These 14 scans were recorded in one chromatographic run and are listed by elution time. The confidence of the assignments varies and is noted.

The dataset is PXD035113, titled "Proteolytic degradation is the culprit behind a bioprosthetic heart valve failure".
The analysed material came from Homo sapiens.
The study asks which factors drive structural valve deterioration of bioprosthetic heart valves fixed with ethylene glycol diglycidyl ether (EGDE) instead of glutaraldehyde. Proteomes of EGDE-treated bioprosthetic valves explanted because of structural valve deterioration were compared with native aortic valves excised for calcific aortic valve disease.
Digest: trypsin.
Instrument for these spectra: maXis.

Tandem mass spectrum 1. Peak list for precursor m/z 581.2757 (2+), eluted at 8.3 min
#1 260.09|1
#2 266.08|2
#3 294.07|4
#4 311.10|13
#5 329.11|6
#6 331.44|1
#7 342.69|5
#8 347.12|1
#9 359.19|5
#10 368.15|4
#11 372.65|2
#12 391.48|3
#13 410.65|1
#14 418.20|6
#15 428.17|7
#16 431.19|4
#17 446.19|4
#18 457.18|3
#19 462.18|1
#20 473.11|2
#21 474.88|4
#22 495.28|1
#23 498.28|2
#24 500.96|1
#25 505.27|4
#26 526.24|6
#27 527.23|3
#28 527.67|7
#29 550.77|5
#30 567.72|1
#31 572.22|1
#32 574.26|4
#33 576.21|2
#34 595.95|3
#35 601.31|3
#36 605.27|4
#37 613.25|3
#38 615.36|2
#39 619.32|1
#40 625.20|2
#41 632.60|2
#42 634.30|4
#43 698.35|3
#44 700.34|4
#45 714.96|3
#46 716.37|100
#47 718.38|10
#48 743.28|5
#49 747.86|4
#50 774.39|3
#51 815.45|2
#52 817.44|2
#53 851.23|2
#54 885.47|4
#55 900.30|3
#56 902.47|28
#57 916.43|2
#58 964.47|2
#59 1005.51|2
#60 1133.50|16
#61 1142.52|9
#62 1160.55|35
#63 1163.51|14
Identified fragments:
b2	260.09
b3-H2O	329.11
b3	347.12
a4	418.20
b4-H2O	428.17
b4	446.19
y5	505.27
y6-H2O	601.31
y6	619.32
y7-H2O	698.35
y7	716.37
y9	902.47
Suggested sequence: [Carbamidomethyl]-DSSVPNTGTAR
How sure: 0.35
Next best: D[Carbamidomethyl]SSVPNTGTAR, 0.25
Localization is not certain.

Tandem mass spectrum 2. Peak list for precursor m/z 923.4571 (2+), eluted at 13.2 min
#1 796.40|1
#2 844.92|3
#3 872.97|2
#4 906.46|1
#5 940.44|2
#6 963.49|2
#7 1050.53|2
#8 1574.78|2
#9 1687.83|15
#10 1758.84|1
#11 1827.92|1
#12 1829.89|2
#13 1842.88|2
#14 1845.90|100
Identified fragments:
y10	906.46
b11	940.44
y11	963.49
y12	1050.53
y18	1574.78
y19	1687.83
p	1845.90
Suggested sequence: TGP[Oxidation]P[Oxidation]GPSGISGPP[Oxidation]GPP[Oxidation]GPAGK
How sure: 0.25

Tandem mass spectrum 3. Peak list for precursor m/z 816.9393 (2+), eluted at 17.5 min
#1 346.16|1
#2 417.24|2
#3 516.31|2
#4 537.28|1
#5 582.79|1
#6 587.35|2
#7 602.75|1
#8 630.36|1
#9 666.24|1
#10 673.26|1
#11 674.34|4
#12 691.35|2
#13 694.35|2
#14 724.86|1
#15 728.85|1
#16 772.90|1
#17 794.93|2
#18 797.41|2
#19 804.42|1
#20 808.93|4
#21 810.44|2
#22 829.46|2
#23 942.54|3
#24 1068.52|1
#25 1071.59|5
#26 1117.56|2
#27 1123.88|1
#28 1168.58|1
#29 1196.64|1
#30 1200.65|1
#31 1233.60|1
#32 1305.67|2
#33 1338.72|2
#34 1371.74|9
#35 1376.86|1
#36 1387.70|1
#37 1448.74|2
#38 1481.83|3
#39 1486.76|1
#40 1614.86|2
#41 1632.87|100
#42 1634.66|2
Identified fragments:
y4	417.24
y5	516.31
y6	587.35
b5	691.35
b12++	694.35
b6	804.42
y8	829.46
y9	942.54
y10	1071.59
b9	1117.56
b12	1387.70
b13	1486.76
p	1632.87
Suggested sequence: [Carbamidomethyl]-YVNKEIQNAVNGVK
How sure: 0.25
Next best: YVNK[Carbamidomethyl]EIQNAVNGVK, 0.10
Localization is not certain.

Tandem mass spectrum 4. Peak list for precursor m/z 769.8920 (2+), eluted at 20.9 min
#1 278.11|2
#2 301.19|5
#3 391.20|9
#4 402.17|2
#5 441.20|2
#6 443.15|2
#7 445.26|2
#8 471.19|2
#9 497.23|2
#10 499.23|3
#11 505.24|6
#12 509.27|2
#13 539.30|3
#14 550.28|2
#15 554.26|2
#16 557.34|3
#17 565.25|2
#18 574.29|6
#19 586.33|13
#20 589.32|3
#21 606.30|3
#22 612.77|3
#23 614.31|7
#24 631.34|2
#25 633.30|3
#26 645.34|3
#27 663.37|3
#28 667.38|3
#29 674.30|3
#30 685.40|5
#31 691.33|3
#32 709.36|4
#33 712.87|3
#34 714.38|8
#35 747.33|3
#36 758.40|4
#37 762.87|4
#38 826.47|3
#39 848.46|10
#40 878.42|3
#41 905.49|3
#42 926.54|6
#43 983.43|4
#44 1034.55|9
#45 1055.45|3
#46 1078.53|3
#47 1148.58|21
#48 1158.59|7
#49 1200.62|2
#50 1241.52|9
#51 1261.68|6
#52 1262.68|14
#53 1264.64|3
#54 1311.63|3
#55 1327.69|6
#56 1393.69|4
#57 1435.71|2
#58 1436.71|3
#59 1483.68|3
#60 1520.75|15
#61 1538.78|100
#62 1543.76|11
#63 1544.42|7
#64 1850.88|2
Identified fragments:
b2	278.11
y3	301.19
b3	391.20
b4	505.24
y8-NH3++	509.27
y5	557.34
y10++	631.34
b5-NH3	674.30
y6	685.40
b5	691.33
y11++	712.87
y7	848.46
y8	1034.55
y9	1148.58
y10	1261.68
p	1538.78
Suggested sequence: NYLNWYQQKPGK
How sure: 0.99
Matched intensity: 48%
Protein match: Immunoglobulin kappa variable 1-33 (IGKV1-33, P01594)
Protein positions: 53-64
Organism: Homo sapiens

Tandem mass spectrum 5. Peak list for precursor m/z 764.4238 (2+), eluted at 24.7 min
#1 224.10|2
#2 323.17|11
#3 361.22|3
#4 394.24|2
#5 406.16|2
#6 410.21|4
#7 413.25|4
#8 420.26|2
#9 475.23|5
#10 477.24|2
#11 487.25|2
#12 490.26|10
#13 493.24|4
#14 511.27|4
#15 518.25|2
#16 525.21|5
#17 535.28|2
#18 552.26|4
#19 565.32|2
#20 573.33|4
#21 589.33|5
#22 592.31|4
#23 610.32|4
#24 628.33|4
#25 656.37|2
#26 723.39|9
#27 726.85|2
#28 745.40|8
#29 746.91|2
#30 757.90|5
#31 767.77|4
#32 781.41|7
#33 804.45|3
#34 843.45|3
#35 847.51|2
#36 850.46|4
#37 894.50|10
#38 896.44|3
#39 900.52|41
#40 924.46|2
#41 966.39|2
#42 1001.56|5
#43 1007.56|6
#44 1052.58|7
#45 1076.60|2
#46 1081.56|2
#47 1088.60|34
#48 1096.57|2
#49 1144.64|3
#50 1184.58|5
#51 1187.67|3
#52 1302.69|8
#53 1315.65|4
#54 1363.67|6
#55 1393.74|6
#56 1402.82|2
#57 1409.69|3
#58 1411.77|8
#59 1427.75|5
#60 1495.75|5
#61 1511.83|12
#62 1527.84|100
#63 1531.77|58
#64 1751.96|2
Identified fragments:
b3-H2O	323.17
y3	361.22
y4	490.26
y5	589.33
b6-H2O	610.32
b6	628.33
y8	900.52
y9	1001.56
y10	1088.60
y11	1187.67
p	1527.84
Suggested sequence: VP[Oxidation]QVSTPTLVEVSR
How sure: 0.70

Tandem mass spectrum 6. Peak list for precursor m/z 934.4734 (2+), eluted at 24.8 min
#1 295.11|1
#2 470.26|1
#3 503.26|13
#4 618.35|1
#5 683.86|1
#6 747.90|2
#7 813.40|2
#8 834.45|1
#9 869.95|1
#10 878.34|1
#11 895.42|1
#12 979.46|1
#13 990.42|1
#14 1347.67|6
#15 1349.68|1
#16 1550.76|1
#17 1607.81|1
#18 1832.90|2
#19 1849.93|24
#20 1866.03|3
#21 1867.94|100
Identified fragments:
y4-H2O	503.26
y12++	747.90
y13++	813.40
y14++	869.95
b8-NH3	990.42
b11	1347.67
y13-H2O	1607.81
p	1867.94
Suggested sequence: EIMENYNIALRW[Oxidation]TAK
How sure: 0.35

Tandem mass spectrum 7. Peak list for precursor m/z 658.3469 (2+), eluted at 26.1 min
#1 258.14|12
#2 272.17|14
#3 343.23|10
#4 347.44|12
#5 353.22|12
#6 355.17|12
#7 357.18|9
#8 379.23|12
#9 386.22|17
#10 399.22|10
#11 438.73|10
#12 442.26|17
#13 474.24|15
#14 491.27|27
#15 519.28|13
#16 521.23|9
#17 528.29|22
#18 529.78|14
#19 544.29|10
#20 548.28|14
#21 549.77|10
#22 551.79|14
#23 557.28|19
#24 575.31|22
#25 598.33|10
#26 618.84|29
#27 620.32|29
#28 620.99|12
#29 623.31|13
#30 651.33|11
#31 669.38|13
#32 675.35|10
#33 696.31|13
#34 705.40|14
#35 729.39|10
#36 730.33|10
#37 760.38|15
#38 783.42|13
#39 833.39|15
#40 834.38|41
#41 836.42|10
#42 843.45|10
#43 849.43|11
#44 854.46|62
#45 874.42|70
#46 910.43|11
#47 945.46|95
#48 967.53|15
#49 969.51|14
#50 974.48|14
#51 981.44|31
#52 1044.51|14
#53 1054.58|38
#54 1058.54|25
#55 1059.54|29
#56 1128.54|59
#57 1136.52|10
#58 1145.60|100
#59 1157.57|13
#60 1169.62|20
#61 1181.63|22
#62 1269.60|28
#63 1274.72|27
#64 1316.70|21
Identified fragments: no ion series assigned
Suggested sequence: unknown

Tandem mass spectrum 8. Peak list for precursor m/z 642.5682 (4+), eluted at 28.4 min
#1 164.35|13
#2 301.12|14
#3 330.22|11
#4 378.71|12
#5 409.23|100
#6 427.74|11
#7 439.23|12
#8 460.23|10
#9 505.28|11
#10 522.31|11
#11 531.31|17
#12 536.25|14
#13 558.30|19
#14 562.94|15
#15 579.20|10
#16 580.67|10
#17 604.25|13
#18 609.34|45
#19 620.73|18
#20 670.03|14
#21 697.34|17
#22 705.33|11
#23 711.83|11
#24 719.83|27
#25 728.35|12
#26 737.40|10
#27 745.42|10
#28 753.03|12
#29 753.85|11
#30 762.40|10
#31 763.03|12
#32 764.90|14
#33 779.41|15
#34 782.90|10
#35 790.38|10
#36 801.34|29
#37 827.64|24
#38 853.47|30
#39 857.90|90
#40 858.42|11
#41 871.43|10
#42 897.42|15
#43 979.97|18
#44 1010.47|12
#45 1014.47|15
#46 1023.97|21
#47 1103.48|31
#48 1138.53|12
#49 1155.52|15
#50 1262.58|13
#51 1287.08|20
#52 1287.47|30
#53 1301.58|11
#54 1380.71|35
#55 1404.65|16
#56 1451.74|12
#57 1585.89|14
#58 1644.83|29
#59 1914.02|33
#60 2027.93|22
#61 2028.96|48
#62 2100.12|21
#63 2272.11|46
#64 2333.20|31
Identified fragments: no ion series assigned
Suggested sequence: unknown

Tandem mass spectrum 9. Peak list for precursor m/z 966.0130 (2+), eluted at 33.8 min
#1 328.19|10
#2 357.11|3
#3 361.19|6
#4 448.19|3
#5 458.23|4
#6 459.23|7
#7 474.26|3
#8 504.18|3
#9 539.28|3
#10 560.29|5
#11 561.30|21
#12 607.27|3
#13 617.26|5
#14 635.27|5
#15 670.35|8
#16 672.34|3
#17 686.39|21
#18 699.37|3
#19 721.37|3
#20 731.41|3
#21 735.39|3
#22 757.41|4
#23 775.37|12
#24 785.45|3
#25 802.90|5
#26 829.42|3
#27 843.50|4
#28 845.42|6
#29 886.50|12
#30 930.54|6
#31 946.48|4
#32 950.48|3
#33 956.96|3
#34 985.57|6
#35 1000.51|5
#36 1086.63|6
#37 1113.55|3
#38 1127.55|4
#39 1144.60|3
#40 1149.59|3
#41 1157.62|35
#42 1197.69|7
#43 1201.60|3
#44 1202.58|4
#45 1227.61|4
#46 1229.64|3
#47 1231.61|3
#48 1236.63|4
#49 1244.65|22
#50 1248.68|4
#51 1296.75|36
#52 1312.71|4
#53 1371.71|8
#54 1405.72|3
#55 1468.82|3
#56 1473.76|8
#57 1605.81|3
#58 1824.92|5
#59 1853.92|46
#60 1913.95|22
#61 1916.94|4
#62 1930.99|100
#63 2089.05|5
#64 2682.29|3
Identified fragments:
b5-H2O	617.26
b5	635.27
y6	686.39
y7	785.45
y8	886.50
y9	985.57
y10	1086.63
y12	1296.75
Suggested sequence: [Carbamidomethyl]-LFDSDPITVTVPVEVSR
How sure: 0.30
Next best: LFDSD[Carbamidomethyl]PITVTVPVEVSR, 0.10
Localization is not certain.

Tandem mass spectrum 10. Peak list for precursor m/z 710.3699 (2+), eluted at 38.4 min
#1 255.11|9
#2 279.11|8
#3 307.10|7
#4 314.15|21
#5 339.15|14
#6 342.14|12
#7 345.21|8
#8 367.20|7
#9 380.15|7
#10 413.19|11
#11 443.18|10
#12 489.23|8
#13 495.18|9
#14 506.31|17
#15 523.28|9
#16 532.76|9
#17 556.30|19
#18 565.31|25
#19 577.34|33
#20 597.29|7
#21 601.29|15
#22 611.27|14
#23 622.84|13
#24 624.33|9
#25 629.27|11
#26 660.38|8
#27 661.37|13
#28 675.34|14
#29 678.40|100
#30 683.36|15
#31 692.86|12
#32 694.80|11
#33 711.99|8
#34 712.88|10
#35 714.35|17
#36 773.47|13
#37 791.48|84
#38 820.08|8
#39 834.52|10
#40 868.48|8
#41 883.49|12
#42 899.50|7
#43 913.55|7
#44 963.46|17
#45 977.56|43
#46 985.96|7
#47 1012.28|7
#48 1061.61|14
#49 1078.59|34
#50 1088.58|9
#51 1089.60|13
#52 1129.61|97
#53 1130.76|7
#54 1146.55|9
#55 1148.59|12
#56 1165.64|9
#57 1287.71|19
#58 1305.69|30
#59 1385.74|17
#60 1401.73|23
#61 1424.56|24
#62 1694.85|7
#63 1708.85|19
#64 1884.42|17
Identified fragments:
b4	255.11
a5	314.15
b5	342.14
y4	506.31
y5	577.34
b7	629.27
y6-H2O	660.38
y6-NH3	661.37
y6	678.40
y7-H2O	773.47
y7	791.48
y8	977.56
y10	1165.64
y12	1305.69
Suggested sequence: GGS[Dehydrated]ASTWLTAFALR
How sure: 0.80
Next best: GGSAS[Dehydrated]TWLTAFALR, 0.10
Localization is not certain.
Protein match: Complement C5 (C5, P01031)
Protein positions: 1071-1084
Organism: Homo sapiens

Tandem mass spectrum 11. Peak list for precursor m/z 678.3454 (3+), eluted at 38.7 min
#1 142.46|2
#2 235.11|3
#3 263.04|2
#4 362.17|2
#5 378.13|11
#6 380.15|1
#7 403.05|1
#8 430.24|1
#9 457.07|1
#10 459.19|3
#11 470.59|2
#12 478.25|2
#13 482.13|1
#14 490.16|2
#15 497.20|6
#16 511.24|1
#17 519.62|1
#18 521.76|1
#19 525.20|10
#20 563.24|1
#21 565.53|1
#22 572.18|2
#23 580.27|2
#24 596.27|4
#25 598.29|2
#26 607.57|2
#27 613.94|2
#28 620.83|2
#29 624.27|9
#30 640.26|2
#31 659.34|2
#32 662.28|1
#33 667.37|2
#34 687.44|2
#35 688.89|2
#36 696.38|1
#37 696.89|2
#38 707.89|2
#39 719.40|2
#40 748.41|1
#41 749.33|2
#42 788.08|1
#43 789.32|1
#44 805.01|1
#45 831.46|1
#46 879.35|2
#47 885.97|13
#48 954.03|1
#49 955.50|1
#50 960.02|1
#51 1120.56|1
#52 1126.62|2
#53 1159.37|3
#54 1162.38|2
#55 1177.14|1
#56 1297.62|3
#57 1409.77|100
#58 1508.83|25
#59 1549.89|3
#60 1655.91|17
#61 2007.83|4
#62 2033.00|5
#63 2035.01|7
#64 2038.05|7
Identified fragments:
a2	235.11
internal DFV	362.17
b3	378.13
a4	497.20
b4	525.20
b5	624.27
y11-H2O++	696.38
y14++	885.97
y11	1409.77
y12	1508.83
y13	1655.91
Suggested sequence: DFDFVPPVVRW[Oxidation]LNEQR
How sure: 0.15
Next best: DFDFVP[Oxidation]PVVRWLNEQR, 0.10; DFDFVPP[Oxidation]VVRWLNEQR, 0.10
Localization is not certain.

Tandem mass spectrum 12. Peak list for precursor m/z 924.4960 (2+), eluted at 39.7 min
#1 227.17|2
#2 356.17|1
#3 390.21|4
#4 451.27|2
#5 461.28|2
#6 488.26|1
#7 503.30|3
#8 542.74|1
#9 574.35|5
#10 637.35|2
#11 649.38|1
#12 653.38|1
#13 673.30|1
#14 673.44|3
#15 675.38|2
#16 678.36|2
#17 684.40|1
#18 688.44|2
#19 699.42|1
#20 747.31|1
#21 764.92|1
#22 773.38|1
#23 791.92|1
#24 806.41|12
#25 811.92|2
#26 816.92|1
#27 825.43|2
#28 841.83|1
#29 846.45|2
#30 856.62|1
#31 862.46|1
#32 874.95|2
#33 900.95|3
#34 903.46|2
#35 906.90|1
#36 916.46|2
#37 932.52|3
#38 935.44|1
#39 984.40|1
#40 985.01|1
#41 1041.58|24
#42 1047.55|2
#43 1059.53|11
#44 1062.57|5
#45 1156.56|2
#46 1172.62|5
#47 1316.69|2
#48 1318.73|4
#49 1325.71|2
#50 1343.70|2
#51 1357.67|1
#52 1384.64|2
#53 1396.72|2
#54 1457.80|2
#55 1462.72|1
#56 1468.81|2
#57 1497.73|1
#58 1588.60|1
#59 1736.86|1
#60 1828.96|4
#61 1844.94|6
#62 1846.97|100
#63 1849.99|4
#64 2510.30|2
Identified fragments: no ion series assigned
Suggested sequence: unknown

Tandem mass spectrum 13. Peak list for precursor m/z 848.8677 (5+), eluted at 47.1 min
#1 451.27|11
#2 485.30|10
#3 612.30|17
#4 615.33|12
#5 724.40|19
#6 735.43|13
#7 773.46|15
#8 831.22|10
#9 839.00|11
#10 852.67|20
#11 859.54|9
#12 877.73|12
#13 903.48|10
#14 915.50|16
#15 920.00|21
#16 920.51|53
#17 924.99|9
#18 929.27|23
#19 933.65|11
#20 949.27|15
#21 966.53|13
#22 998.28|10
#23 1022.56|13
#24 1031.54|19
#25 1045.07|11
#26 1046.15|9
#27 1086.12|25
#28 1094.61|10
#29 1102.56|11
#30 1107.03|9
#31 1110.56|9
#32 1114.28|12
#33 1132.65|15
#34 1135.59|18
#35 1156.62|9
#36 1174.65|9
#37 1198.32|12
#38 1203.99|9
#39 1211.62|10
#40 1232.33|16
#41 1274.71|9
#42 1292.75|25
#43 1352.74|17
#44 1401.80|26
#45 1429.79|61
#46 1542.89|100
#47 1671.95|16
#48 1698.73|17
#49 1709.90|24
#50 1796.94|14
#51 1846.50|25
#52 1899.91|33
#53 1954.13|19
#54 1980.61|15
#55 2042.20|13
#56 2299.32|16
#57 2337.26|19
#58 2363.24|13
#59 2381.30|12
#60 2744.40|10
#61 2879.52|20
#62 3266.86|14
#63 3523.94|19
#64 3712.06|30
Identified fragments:
b4	451.27
y21+++	724.40
y7	735.43
b17++	920.51
y21++	1086.12
b10-H2O	1132.65
b34+++	1198.32
b12-H2O	1274.71
b12	1292.75
a13	1401.80
b13	1429.79
b14	1542.89
b34++	1796.94
b22	2337.26
Suggested sequence: LLSHC[Carbamidomethyl]LLVTLAAHLPAEFT[Dehydrated]PAVHASLDKFLASVSTVLTSK
How sure: 0.30

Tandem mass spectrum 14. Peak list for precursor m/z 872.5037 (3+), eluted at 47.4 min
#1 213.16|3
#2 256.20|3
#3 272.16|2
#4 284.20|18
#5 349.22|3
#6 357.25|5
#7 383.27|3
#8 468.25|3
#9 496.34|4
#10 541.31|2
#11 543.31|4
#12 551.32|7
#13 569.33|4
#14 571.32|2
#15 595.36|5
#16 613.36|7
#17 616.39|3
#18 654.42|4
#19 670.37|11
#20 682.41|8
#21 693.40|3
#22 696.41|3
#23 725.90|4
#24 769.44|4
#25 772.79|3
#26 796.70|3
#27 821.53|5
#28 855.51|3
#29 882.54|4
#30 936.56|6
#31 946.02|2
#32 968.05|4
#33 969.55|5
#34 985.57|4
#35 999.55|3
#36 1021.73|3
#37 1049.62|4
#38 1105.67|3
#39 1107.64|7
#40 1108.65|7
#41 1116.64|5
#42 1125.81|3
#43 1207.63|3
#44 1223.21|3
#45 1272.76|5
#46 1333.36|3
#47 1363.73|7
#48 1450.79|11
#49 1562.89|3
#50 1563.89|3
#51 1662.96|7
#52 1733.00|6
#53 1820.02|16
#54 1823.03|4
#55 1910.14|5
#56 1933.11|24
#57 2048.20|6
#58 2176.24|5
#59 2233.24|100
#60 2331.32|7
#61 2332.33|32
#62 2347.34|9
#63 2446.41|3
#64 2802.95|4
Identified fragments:
a3	256.20
internal LSA	272.16
b3	284.20
y3	357.25
b4	383.27
b6-H2O	551.32
b6	569.33
y5	595.36
a7	654.42
b7	682.41
y13++	725.90
y7	821.53
b9	882.54
y8	936.56
y9	1049.62
y23++	1223.21
y12	1363.73
y13	1450.79
y14	1563.89
y15	1662.96
y20	2176.24
y21	2233.24
y22	2332.33
Suggested sequence: GLLVGEILSAVLSQEGIN[Deamidated]ILTHLPK
How sure: 0.95
Matched intensity: 55%
Protein match: Complement C5 (C5, P01031)
Protein positions: 981-1005
Organism: Homo sapiens